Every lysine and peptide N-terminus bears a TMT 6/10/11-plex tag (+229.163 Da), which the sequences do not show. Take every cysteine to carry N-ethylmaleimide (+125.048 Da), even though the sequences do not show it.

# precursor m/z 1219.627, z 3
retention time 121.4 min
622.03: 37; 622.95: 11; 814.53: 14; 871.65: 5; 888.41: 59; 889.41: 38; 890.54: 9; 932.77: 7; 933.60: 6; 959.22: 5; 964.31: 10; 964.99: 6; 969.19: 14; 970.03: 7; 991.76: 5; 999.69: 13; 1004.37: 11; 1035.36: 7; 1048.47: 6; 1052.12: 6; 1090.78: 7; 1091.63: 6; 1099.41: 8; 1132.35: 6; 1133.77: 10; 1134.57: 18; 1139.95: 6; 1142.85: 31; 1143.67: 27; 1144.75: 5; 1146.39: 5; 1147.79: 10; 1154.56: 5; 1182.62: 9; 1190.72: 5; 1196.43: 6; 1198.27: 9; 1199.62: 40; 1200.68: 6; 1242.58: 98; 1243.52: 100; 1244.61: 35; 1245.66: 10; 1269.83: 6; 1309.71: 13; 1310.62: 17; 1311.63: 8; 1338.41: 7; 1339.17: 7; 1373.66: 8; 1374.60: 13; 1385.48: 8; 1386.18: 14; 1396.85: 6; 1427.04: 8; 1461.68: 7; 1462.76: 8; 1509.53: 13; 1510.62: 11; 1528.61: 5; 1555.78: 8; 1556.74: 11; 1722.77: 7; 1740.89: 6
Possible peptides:
  STGLNSVPSQILEGQWAAQSMPPSFGYSMK - 0.90
Backbone bonds with an ion: 10 of 29 | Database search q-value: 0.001 | Measured neutral mass: 3655.859 Da
Fragment ions: 622.03 y9²⁺ | 814.53 y5 | 888.41 b7 | 889.41 b7 iso1 | 959.22 y15²⁺ | 964.31 b16²⁺ | 999.69 b17²⁺ | 1048.47 y7 | 1099.41 b19²⁺ | 1133.77 b20-H2O²⁺ | 1142.85 b20²⁺ | 1182.62 b10-H2O | 1242.58 y9 | 1373.66 y10 | 1385.48 y23²⁺ | 1555.78 b13 | 1740.89 b15

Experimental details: Sample origin: Mus musculus. The protease here was trypsin. The instrument was LTQ Orbitrap Velos, and the fragmentation method was CID. Fragment tolerance: 0.5 m/z.